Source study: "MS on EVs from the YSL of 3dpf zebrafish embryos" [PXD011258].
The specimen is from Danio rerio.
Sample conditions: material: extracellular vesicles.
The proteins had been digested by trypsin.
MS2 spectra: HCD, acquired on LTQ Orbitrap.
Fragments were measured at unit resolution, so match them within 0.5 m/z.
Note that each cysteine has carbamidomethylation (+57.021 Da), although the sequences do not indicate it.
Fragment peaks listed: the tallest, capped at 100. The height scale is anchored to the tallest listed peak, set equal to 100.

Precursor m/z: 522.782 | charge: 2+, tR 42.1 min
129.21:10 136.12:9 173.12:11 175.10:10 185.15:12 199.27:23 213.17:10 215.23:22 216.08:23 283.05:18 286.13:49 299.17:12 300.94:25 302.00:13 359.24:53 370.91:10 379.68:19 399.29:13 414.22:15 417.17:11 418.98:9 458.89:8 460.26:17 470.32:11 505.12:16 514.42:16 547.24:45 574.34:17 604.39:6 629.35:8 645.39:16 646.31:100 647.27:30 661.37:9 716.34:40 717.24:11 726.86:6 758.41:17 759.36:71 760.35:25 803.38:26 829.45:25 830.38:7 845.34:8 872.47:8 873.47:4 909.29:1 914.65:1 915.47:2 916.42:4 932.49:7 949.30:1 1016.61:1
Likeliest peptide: GDIIVSTPDK
Estimated confidence: 0.99
Not ruled out: none
Chemical formula: C45H77N11O17; Calculated monoisotopic mass: 1043.5499 Da; Bond coverage: 6 of 9; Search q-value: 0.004; Protein match: Activating signal cointegrator 1 complex subunit 3 (snrnp200, B0S754); Residues: 1418-1427; Organism: Danio rerio; Neutral mass: 1043.549 Da
Annotation:
y6	646.31
y7	759.36
y3	359.24
b3	286.13
y5	547.24
y6 M+1	647.27
y7 M+1	760.35
y4	460.26
b4	399.29
b2	173.12
a5	470.32
y8	872.47
y6-NH3	629.35
y8 M+1	873.47